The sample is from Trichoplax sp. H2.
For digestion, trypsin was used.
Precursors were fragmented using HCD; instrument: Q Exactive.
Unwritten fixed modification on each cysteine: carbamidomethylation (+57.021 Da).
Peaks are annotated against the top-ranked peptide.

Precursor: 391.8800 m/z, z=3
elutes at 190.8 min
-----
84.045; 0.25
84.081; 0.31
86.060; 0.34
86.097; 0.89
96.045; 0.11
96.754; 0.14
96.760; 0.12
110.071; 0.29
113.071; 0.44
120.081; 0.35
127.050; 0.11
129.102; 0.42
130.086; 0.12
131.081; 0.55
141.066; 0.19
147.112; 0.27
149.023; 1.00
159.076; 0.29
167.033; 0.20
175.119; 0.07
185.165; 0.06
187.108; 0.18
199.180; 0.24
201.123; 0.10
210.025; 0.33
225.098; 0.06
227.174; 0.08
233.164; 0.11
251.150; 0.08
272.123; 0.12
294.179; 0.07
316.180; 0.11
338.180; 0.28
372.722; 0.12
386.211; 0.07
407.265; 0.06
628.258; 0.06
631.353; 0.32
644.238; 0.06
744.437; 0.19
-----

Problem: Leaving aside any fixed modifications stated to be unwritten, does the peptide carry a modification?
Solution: No modifications to list.

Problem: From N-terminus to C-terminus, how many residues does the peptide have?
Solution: Peptide length = 11 residues.

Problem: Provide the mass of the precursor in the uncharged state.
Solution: M = (m/z − 1.00728) × 3 = 1172.618 Da.

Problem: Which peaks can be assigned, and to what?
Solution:
147.112	y1 +K
294.179	y2 +F
407.265	y3 +L
631.353	y5 +SH
316.180	y5^2
744.437	y6 +L
372.722	y6^2
159.076	b2 +GT
129.102	y1-H2O
130.086	y1-NH3
141.066	b2-H2O
131.081	a2
201.123	internal LS
225.098	internal SH
251.150	internal HL
272.123	internal GDV
338.180	internal LSH
84.081	imm K-NH3
86.097	imm L/I
110.071	imm H
120.081	imm F

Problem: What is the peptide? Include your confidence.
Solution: GTGDVLSHLFK, probability 0.99

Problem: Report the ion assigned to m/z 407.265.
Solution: The peak at m/z 407.265 is assigned to y3, which represents the last 3 residues (LFK), charge 1+.

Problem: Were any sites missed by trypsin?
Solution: Missed cleavages: none.

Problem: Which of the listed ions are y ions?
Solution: y1, y2, y3, y5 and y6.